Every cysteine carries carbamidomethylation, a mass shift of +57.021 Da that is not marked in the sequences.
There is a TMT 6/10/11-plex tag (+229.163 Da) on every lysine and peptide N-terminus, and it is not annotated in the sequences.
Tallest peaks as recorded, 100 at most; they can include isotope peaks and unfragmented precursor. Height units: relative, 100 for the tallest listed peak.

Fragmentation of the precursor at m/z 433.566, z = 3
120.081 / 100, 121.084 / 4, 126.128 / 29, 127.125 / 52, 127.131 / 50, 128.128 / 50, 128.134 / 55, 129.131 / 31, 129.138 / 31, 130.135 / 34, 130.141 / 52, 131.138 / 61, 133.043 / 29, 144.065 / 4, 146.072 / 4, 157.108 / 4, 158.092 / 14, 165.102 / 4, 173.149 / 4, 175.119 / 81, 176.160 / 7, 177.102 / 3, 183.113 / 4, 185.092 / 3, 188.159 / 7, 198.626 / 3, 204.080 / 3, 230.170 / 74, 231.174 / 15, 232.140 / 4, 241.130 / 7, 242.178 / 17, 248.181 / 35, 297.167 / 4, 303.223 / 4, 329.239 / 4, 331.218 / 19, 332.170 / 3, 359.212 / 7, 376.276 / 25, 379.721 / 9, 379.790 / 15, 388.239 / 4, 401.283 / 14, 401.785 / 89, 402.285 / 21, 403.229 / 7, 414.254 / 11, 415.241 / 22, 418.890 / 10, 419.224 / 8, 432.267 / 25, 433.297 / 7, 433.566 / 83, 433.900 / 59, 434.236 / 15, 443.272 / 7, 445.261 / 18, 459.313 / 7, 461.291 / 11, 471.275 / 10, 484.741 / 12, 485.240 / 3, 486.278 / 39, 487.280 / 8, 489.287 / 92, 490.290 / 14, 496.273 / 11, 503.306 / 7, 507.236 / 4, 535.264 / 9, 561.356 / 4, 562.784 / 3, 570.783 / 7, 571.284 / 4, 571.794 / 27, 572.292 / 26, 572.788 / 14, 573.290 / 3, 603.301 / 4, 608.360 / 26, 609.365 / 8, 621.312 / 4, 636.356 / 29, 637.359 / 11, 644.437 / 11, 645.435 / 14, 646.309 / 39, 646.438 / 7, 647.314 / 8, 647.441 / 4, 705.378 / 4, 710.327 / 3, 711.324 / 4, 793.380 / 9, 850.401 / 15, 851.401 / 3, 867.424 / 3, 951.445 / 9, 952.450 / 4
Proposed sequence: TTGFCATRR
Conf.: 99%
Mods: only the fixed ones | Molecular formula: C51[13C]4H92N17[15N]O16S | Calculated mass: 1297.6764 Da | Matched intensity: 71% | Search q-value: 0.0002 | Protein: Collagen alpha-1(V) chain (COL5A1, P20908) | Taxon: Homo sapiens | Observed mass: 1297.676 Da | Stretches of unproven order: T2-G3, T7-R8
Peak identities:
120.081 → immonium F
121.084 → immonium F M+1
126.128 → tag reporter
127.125 → tag reporter
127.131 → tag reporter
128.128 → tag reporter
128.134 → tag reporter
129.131 → tag reporter
129.138 → tag reporter
130.135 → tag reporter
130.141 → tag reporter
131.138 → tag reporter
133.043 → immonium C(cam)
157.108 → y1-H2O
158.092 → y1-NH3
175.119 → y1
230.170 → tag ion
231.174 → tag ion M+1
303.223 → a1
331.218 → b1
332.170 → y5^2
414.254 → b2-H2O
415.241 → y3-NH3
433.566 → precursor^3
433.900 → precursor^3 M+1
434.236 → precursor^3 M+2
461.291 → a3
471.275 → b3-H2O
484.741 → y8^2
485.240 → y8^2 M+1
486.278 → y4-NH3
487.280 → y4-NH3 M+1
489.287 → b3
490.290 → b3 M+1
503.306 → y4
562.784 → b8^2
608.360 → a4
609.365 → a4 M+1
636.356 → b4
637.359 → b4 M+1
646.309 → y5-NH3
647.314 → y5-NH3 M+1
793.380 → y6-NH3
850.401 → y7-NH3
851.401 → y7-NH3 M+1
867.424 → b6
951.445 → y8-NH3
952.450 → y8-NH3 M+1

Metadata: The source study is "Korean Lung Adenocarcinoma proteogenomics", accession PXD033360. Taxonomy: Homo sapiens. Recorded for this sample: material: lung tissue; clinical group: never-smoker lung adenocarcinoma without EGFR or ALK alteration; extract: tryptic peptides, high-pH reversed-phase fraction, global proteome; fraction: 24. Peptides were produced with trypsin as the protease. Recorded with HCD fragmentation (instrument: Q Exactive).